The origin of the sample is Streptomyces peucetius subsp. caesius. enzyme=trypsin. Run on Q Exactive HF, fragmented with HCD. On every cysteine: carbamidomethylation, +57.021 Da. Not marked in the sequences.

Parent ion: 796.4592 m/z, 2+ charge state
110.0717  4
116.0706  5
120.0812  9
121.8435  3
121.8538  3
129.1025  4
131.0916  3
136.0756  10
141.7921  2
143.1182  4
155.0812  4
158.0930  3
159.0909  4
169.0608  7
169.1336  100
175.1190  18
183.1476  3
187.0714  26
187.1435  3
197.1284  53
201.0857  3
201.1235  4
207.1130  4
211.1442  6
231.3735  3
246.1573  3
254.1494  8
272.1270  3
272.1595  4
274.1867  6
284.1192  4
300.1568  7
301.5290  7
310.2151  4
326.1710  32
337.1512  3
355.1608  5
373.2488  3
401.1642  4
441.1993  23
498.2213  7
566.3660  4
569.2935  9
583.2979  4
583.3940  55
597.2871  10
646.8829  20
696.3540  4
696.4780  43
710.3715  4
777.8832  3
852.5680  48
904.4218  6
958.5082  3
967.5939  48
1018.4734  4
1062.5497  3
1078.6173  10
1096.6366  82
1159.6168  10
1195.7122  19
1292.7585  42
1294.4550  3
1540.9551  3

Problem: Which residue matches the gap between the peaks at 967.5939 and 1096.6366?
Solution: The gap equals 129.0427 and corresponds to glutamate (E), which has a residue mass of 129.0426.

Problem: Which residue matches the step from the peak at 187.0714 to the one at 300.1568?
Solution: A difference of 113.0854 is observed; it matches leucine or isoleucine (L/I), residue mass 113.0841.

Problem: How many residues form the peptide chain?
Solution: It contains 15 residues.

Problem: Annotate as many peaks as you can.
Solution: {"175.1190": "y1", "274.1867": "y2", "583.3940": "y5", "696.4780": "y6", "852.5680": "y8", "967.5939": "y9", "1096.6366": "y10", "1195.7122": "y11", "1292.7585": "y12", "646.8829": "y12^2", "187.0714": "b2", "300.1568": "b3", "158.0930": "y1-NH3", "566.3660": "y5-NH3", "1078.6173": "y10-H2O", "169.0608": "b2-H2O", "272.1595": "a3", "169.1336": "internal PV-CO", "183.1476": "internal IP-CO", "197.1284": "internal PV", "211.1442": "internal IP", "272.1270": "internal DGV", "310.2151": "internal IPV", "326.1710": "internal PVE", "401.1642": "internal VEDG", "441.1993": "internal PVED", "498.2213": "internal PVEDG", "597.2871": "internal PVEDGV"}

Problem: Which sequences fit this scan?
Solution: EGIPVEDGVLPLVVR
Chance of being right: 0.99
Other possibilities: none in contention

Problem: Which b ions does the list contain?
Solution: b2 and b3.